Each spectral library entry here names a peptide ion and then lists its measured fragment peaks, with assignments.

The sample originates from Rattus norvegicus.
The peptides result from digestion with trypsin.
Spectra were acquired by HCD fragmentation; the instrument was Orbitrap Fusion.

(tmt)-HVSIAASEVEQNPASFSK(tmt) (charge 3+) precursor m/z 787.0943
141.102 2
173.149 4
175.156 3
176.159 5
186.153 4
188.159 7
198.123 4
201.123 2
226.118 12
230.170 100 [cleaved tag]
230.176 5
248.180 13
268.163 2 [b3-H2O(2+)]
277.168 2 [b3(2+)]
283.140 8 [internal NPA]
297.119 2
313.243 4
315.129 2
319.713 2
324.705 6 [b4-H2O(2+)]
333.176 3
333.710 3 [b4(2+)]
367.229 11 [b1]
369.229 8 [b5(2+)]
376.276 64 [y1]
384.188 3
395.156 2
404.213 2
404.748 4 [b6(2+)]
412.183 3
439.258 6 [b7-H2O(2+)]
444.207 2
463.307 9 [y2]
466.297 7 [b2]
487.309 2
503.779 3 [b8-H2O(2+)]
505.319 11
535.320 4 [b3-H2O]
544.328 2
553.330 11 [b3]
558.289 4
562.340 62
610.377 6 [y3]
629.326 4
630.323 4
638.421 2 [a4]
648.402 3 [b4-H2O]
666.413 8 [b4]
672.387 8
673.371 14
690.398 30
697.409 9 [y4]
700.382 10
701.367 3
737.451 8 [b5]
741.445 3
752.412 8
768.445 5 [y5]
769.441 8
770.424 3
808.487 4 [b6]
865.498 8 [y6]
877.509 3 [b7-H2O]
1024.559 4 [b8]
Confidence: high, 99%

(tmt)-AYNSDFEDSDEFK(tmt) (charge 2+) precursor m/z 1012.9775
120.081 6 [imm F]
136.075 8 [imm Y]
151.853 3
151.862 6
151.881 4
151.882 3
151.892 2
151.910 2
173.149 4
175.119 2
175.156 3
176.159 4
181.600 3
186.153 8
186.158 2
188.159 8
199.107 3
202.082 2 [internal NS]
218.150 2
222.157 2
227.102 3
229.166 2
229.186 2
230.170 100 [cleaved tag]
230.176 6
235.107 2
245.077 2 [internal ED]
248.181 9
273.212 19 [a1]
278.114 3 [internal YN]
301.207 34 [b1]
304.129 2
332.109 2 [internal EDS]
336.192 2
354.186 2
365.239 5
376.276 17 [y1]
393.235 3
436.276 9 [a2]
447.134 2 [internal EDSD]
457.297 2
464.271 14 [b2]
507.276 2
523.345 9 [y2]
533.292 2
550.320 5 [a3]
576.299 4
578.314 8 [b3]
634.376 3 [y3-H2O]
637.351 4
652.388 12 [y3]
708.391 2
718.432 3
767.415 3 [y4]
780.373 22 [b5]
854.447 6 [y5]
899.443 4 [a6]
922.393 2
927.440 3 [b6]
1015.378 2
1056.486 3 [b7]
1171.511 7 [b8]
1245.590 3 [y8]
1506.210 3
Confidence: high, 99%

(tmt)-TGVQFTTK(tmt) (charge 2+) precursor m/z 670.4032
173.149 8
175.156 5
176.159 7
186.153 7
187.107 3
188.159 10
229.167 2
230.170 100 [cleaved tag]
230.176 5
231.113 2
248.139 2
248.180 8
259.197 2
285.155 5 [internal GVQ]
287.192 7
303.223 17 [a1]
319.198 2
329.238 2
331.218 22 [b1]
344.214 3
359.171 2
360.245 5 [a2]
370.229 3 [b2-H2O]
376.276 31 [y1]
388.240 40 [b2]
459.313 41 [a3]
477.324 26 [y2]
487.308 40 [b3]
504.334 6
534.346 3
578.372 30 [y3]
587.372 13 [a4]
615.367 50 [b4]
648.390 8
661.398 6 [parent-H2O(2+)]
661.890 3 [parent-NH3(2+)]
681.413 2
707.430 2 [y4-H2O]
725.440 28 [y4]
734.440 15 [a5]
762.435 21 [b5]
819.457 4
835.488 9 [y5-H2O]
836.472 9 [y5-NH3]
845.473 4 [b6-H2O]
853.498 16 [y5]
863.483 14 [b6]
920.504 2
936.536 2 [a7]
946.518 3 [b7-H2O]
952.567 4 [y6]
964.531 7 [b7]
982.540 7
1009.588 15 [y7]
1092.622 2
1110.636 11
1137.644 2
1140.657 2
1163.665 3
1164.655 5
1167.663 4
1181.674 23
1184.683 18
1185.679 20
Confidence: high, 99%

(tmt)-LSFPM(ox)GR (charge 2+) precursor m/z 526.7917
120.081 4 [imm F]
136.076 2
158.092 4 [y1-NH3]
172.108 1
173.150 1
175.119 7 [y1]
181.097 2
188.160 1
215.114 3 [y2-NH3]
230.170 18 [cleaved tag]
232.140 4 [y2]
245.096 1
248.181 3
255.145 2
258.120 2
273.143 4
273.212 3
287.146 3
298.151 2
315.141 2
315.260 6 [a1]
330.165 2
343.173 2
343.255 7 [b1]
352.198 3
358.196 4
360.281 1
376.277 3
384.199 5
395.204 9
402.292 3 [a2]
412.231 5 [y4-CH4SO]
412.276 2 [b2-H2O]
430.287 17 [b2]
445.297 1
464.777 1
481.281 1
485.788 1
494.793 100 [parent-CH4SO(2+)]
519.280 5
549.360 23 [a3]
559.299 3 [y5-CH4SO]
559.344 3 [b3-H2O]
577.355 27 [b3]
646.331 12 [y6-CH4SO]
646.413 1 [a4]
674.408 2 [b4]
706.398 2
757.445 3 [b5-CH4SO]
759.415 5
786.471 1
813.427 2
814.467 1 [b6-CH4SO]
816.437 1
830.451 15
833.462 10
834.459 10
Confidence: high, 99%

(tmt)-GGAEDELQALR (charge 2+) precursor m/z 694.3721
120.081 3
155.082 3
156.113 6
157.134 7 [internal AL-CO]
158.092 21 [y1-NH3]
175.119 57 [y1]
185.129 3 [internal AL]
186.153 4
188.160 6
197.129 3
200.103 5 [internal QA]
207.113 5
227.066 4 [internal ED-H2O]
230.170 37 [cleaved tag]
242.150 8 [internal LQ]
245.077 11 [internal ED]
248.181 8
259.197 4 [a1]
271.177 13 [y2-NH3]
285.145 3
287.192 8 [b1]
288.203 7 [y2]
296.161 3
313.187 9 [internal LQA]
316.219 4 [a2]
342.214 7 [y3-NH3]
344.214 8 [b2]
353.182 7 [internal ELQ-H2O]
356.109 3 [internal EDE-H2O]
358.161 3 [internal DEL]
359.241 9 [y3]
371.193 4 [internal ELQ]
373.136 5 [internal GAED]
374.120 4 [internal EDE]
387.256 10 [a3]
415.251 15 [b3]
430.157 3
452.262 3
470.272 4 [y4-NH3]
487.299 7 [y4]
516.299 8 [a4]
544.294 22 [b4]
587.336 6
594.344 6
600.383 22 [y5]
659.321 86 [b5]
711.415 4 [y6-H2O]
729.426 44 [y6]
760.368 23 [a6]
788.363 100 [b6]
827.427 3 [y7-NH3]
844.453 12 [y7]
873.452 12 [a7]
901.448 31 [b7]
918.473 7
973.495 4 [y8]
1001.511 6 [a8]
1029.505 19 [b8]
1100.542 6 [b9]
1158.574 10
1212.587 10
1215.597 6
1229.612 27
1232.622 17
Confidence: high, 99%